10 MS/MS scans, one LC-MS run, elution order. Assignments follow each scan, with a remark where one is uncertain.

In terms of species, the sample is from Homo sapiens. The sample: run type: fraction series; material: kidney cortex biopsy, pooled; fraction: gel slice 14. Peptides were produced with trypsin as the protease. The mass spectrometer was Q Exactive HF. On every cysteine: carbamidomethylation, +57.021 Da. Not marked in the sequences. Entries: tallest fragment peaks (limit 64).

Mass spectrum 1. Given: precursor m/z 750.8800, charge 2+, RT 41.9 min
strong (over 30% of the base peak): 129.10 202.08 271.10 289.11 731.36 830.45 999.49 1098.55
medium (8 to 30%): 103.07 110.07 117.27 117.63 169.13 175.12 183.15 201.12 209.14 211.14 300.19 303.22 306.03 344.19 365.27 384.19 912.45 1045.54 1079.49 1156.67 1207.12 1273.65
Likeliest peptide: SNSLVSTFTMEKR picked at isotope +1
Confidence: 99%
Peak assignments: y1 175.12, y2 303.22, y7 912.45, y8 999.49, y9 1098.55, b2 202.08, b3 289.11, b3-H2O 271.10, b4-H2O 384.19, internal SL 201.12, internal SLV 300.19

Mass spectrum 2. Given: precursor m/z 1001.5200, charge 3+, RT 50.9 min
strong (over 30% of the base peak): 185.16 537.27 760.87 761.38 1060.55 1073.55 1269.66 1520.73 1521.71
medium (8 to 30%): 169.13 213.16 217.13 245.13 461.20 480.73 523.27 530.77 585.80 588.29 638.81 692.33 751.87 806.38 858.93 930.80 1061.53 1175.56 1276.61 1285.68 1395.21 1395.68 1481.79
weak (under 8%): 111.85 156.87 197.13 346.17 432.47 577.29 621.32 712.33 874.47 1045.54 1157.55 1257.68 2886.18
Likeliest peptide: VIPSQEHLNGPLPVPFTN[+0.9840]GEIQKENSR picked at isotope +1
Confidence: 90%
Peak assignments: y6 761.38, y7 874.47, y9 1060.55, y9²⁺ 530.77, y10 1175.56, y10²⁺ 588.29, y11 1276.61, y11²⁺ 638.81, y12²⁺ 712.33, y13 1520.73, y13²⁺ 760.87, y15²⁺ 858.93, y25²⁺ 1395.21, b2 213.16, b12 1285.68, b14 1481.79, y2-NH3 245.13, y10-H2O 1157.55, y13-H2O²⁺ 751.87, a2 185.16, internal PV-CO 169.13, internal PV 197.13, internal PFT 346.17, internal PFTN[+0.9840] 461.20, internal PSQEHL 692.33

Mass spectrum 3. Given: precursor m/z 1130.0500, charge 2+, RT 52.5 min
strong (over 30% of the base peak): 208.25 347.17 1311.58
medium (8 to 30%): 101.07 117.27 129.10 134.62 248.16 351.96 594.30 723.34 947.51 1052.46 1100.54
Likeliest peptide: FAQMLEKVCVETVESGAMTK picked at isotope +1
Confidence: 90%
Peak assignments: y2 248.16, y6 594.30, y7 723.34, y12 1311.58, b3 347.17, b8 947.51, y1-H2O 129.10, Imm-Q 101.07

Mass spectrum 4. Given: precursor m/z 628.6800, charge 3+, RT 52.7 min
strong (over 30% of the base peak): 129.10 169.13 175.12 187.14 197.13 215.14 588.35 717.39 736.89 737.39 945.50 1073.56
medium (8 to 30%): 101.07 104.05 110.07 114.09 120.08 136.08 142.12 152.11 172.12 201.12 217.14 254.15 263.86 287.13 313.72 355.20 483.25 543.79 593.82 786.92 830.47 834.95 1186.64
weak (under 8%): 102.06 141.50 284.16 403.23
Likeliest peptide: LTPVSAQLQDIEGKIDR picked at isotope +1
Confidence: 99%
Peak assignments: y1 175.12, y3 403.23, y5 588.35, y6 717.39, y7 830.47, y8 945.50, y9 1073.56, y10 1186.64, y10²⁺ 593.82, y13²⁺ 736.89, y15²⁺ 834.95, b2 215.14, b2-H2O 197.13, a2 187.14, internal PVS 284.16, internal SAQ 287.13, internal PVSA 355.20, internal PVSAQ 483.25, Imm-Q 101.07, Imm-E 102.06

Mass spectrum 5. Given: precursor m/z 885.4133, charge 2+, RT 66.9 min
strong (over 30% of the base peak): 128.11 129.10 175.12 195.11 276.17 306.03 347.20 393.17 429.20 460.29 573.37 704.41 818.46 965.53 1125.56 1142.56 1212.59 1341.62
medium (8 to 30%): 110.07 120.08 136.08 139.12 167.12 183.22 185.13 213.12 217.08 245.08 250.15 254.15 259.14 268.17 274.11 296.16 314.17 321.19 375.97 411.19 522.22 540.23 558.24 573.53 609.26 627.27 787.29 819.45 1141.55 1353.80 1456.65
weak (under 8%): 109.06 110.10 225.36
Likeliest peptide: [+42.0106]-LGTDESCFNMILATR
Confidence: 90%
Peak assignments: y1 175.12, y2 276.17, y3 347.20, y4 460.29, y5 573.37, y6 704.41, y7 818.46, y8 965.53, y9 1125.56, y10 1212.59, y11 1341.62, y12 1456.65, b2 213.12, b3 314.17, b4 429.20, b5 558.24, y2-NH3 259.14, b2-H2O 195.11, b3-H2O 296.16, b4-H2O 411.19, b5-H2O 540.23, b6-H2O 627.27, b7-H2O 787.29, a1 128.11, a2 185.13, internal TD 217.08, internal DE 245.08, internal GTD 274.11, Imm-F 120.08

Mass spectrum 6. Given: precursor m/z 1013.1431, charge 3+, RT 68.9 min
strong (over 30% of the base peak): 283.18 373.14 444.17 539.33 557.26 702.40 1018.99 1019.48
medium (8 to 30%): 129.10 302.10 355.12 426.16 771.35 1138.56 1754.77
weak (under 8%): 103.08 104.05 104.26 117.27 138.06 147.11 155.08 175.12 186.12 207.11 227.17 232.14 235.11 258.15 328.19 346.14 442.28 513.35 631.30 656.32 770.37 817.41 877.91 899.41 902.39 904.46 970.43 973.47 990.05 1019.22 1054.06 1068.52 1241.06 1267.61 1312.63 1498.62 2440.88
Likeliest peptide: [+42.0106]-SGDAAIVDMVPGKPMCVESFSDYPPLGR
Confidence: 90%
Peak assignments: y1 175.12, y2 232.14, y4 442.28, y5 539.33, y6 702.40, y7 817.41, y8 904.46, y10 1138.56, y11 1267.61, y15 1754.77, y15²⁺ 877.91, y18²⁺ 1018.99, y19²⁺ 1068.52, b3 302.10, b4 373.14, b5 444.17, b6 557.26, b7 656.32, b8 771.35, b9 902.39, b4-H2O 355.12, b5-H2O 426.16, internal PG 155.08, internal GK 186.12, internal SF-CO 207.11, internal SF 235.11, internal PGK 283.18, internal IVD 328.19, internal VDM 346.14, Imm-M 104.05

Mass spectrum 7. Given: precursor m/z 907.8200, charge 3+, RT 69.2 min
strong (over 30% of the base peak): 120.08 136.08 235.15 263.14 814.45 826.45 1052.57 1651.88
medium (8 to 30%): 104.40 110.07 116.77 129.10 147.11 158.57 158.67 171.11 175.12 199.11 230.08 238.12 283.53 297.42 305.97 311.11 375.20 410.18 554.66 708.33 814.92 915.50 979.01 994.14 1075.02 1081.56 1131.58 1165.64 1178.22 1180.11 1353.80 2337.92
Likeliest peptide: VYVPTGFSAFPFELLHTPEKWVR picked at isotope +1
Confidence: 90%
Peak assignments: y1 175.12, y6 814.45, y7 915.50, y8 1052.57, y9 1165.64, y13 1651.88, y13²⁺ 826.45, y16²⁺ 979.01, y19²⁺ 1131.58, y20²⁺ 1180.11, b2 263.14, a2 235.15, internal PT-CO 171.11, internal PT 199.11, Imm-H 110.07, Imm-F 120.08, Imm-Y 136.08

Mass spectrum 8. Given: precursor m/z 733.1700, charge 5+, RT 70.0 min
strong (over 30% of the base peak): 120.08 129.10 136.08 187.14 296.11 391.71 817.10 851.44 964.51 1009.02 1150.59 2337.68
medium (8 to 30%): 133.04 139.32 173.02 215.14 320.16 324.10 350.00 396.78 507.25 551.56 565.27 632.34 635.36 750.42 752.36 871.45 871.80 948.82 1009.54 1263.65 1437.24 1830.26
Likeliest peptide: TLKN[+0.9840]GTTTACYFATIHTDSSLLLADITDKFGQR picked at isotope +1
Confidence: 85%
Other contenders: other (prob. 15%)
Peak assignments: y5 635.36, y7 851.44, y8 964.51, y10 1150.59, y11 1263.65, y11²⁺ 632.34, y18²⁺ 1009.02, y22³⁺ 817.10, y23³⁺ 871.45, b2 215.14, a2 187.14, internal CY-CO 296.11, internal FAT 320.16, internal CY 324.10, Imm-F 120.08, Imm-C(cam) 133.04, Imm-Y 136.08

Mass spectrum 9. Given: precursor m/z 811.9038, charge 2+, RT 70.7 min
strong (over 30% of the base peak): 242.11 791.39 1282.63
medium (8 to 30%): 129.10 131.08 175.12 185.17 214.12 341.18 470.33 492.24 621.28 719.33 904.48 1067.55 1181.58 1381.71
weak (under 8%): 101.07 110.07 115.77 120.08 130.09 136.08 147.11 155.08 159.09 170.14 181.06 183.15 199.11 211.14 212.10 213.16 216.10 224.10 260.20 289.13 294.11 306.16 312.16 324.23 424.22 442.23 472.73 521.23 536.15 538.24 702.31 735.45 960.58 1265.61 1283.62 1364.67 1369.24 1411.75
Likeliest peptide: [+26.0157]-SQVTNYLGIEWMR
Confidence: 75%
Other contenders: other (prob. 25%)
Peak assignments: y1 175.12, y2 306.16, y3 492.24, y4 621.28, y6 791.39, y7 904.48, y8 1067.55, y9 1181.58, y10 1282.63, y11 1381.71, b2 242.11, b3 341.18, b4 442.23, b6 719.33, y2-NH3 289.13, y10-NH3 1265.61, y11-NH3 1364.67, b2-H2O 224.10, b4-H2O 424.22, b6-NH3 702.31, a2 214.12, internal TN 216.10, Imm-Q 101.07, Imm-Y 136.08, Imm-W 159.09

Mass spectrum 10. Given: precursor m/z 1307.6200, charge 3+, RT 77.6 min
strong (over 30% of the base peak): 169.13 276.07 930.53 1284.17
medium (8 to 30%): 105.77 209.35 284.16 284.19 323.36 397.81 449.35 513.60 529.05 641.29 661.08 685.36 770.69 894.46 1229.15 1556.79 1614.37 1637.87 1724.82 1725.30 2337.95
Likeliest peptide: DCPVSSYNEWDPLEEVIVGRAENACVPPFTIEVK picked at isotope +1
Confidence: 45%
Other contenders: DCPVSSYN[+0.9840]EWDPLEEVIVGRAENACVPPFTIEVK (prob. 15%); other (prob. 40%)
Peak assignments (best match): y8 930.53, y16²⁺ 894.46, y23²⁺ 1284.17, y30²⁺ 1724.82, b2 276.07, y14-H2O 1556.79, internal PVS 284.16, internal PPFTIE 685.36